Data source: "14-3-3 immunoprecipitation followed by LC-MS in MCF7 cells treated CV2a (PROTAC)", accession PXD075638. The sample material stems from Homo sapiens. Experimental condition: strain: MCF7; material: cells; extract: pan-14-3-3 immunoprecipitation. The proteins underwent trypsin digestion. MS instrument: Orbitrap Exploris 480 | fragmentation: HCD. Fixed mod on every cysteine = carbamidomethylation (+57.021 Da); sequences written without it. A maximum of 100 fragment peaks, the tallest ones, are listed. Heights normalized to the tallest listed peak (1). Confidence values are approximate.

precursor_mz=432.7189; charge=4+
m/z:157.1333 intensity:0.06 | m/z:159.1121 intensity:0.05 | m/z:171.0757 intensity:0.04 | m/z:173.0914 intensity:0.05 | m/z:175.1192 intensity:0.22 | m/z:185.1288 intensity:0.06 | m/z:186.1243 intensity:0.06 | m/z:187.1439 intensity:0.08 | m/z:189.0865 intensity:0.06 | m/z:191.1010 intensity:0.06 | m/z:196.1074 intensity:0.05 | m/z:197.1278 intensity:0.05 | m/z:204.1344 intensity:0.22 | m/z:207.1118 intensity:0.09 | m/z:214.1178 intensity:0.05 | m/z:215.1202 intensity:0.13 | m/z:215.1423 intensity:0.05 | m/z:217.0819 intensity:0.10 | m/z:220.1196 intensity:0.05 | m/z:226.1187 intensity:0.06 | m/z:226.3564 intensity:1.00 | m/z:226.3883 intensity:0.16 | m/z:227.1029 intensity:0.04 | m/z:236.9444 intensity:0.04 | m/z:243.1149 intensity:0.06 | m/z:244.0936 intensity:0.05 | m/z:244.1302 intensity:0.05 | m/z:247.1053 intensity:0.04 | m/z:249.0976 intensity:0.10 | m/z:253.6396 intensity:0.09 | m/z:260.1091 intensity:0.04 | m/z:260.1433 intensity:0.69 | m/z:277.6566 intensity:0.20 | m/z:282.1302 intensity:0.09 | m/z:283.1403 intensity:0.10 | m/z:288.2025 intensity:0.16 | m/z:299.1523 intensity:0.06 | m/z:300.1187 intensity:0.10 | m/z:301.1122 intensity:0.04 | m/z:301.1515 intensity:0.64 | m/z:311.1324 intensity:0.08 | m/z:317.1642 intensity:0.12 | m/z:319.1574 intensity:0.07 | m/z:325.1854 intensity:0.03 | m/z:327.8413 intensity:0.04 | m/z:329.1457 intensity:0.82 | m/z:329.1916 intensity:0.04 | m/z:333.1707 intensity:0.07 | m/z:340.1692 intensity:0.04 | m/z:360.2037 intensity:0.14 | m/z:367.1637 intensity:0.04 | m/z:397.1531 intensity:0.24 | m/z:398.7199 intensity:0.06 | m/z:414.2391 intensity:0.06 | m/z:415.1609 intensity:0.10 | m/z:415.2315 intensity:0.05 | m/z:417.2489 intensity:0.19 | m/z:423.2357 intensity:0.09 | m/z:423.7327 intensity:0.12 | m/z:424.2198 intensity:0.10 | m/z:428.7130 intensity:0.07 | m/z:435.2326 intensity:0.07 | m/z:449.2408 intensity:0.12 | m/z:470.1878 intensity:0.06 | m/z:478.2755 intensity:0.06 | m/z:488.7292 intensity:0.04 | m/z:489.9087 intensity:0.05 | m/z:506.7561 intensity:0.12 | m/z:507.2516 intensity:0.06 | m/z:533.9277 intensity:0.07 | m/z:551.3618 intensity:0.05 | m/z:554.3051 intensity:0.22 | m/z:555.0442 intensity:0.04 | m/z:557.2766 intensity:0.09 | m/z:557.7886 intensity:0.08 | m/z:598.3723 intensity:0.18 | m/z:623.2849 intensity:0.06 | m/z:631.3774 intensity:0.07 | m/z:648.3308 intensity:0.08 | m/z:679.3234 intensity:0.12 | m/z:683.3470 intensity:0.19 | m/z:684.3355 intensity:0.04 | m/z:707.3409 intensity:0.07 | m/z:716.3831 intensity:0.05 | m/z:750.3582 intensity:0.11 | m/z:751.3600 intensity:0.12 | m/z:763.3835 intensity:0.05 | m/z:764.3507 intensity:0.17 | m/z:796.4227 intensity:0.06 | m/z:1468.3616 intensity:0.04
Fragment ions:
175.12: y1
554.31: y4
277.66: y4++
417.25: y3
683.35: y5
288.20: y2
449.24: y7++
506.76: y8++
557.28: y9++
333.17: y5-H2O++
533.93: y13+++
299.15: b5-H2O++
398.72: y6++
796.42: y6
470.19: b4-NH3
226.12: b2-H2O
244.13: b2
227.10: b2-NH3
Hits:
  KDQDKTDTLEHELR (0.99)
Monoisotopic mass: 1726.8486 Da
Precursor error: -1.2 ppm
Bonds covered: 11 of 13
Species: Homo sapiens
Neutral mass: 1726.846 Da